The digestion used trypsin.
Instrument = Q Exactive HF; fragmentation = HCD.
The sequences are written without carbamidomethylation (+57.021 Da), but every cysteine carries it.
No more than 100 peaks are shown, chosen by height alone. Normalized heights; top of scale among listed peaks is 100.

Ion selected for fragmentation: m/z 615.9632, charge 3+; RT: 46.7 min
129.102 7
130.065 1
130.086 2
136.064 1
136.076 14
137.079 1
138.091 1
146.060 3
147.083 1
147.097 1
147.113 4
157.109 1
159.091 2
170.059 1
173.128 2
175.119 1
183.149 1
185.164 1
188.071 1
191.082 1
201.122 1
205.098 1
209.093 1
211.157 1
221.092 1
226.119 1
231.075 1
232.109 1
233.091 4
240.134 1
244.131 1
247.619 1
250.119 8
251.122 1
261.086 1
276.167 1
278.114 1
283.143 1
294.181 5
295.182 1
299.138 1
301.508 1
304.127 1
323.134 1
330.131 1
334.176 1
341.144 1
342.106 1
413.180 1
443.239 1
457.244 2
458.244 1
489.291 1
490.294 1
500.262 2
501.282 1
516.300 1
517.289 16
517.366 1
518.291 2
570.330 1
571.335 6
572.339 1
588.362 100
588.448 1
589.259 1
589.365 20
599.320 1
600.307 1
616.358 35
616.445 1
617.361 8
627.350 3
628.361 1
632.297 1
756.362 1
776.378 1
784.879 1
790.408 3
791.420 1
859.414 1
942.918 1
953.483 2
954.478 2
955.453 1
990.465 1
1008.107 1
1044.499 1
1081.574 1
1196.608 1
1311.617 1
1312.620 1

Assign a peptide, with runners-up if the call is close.
NYGTVDDKYYGLYFK - 99%

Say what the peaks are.
* 136.076 = immonium Y
* 250.119 = a2
* 129.102 = y1-H2O
* 294.181 = y2
* 147.113 = y1
* 627.350 = y5
* 790.408 = y6
* 953.483 = y7
* 457.244 = y3
* 954.478 = y7 isotope
* 130.086 = y1-NH3
* 295.182 = y2 isotope
* 137.079 = immonium Y isotope
* 261.086 = b2-NH3
* 278.114 = b2
* 334.176 = internal YGL
* 1081.574 = y8
* 458.244 = y3 isotope
* 251.122 = a2 isotope
* 1312.620 = y10 isotope
* 784.879 = y13++
* 776.378 = y13-NH3++
* 1196.608 = y9
* 1311.617 = y10
* 570.330 = y4
* 330.131 = internal VDD

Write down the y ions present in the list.
y1, y2, y3, y4, y5, y6, y7, y8, y9, y10 and y13.

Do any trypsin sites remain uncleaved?
It contains 1, located after K8.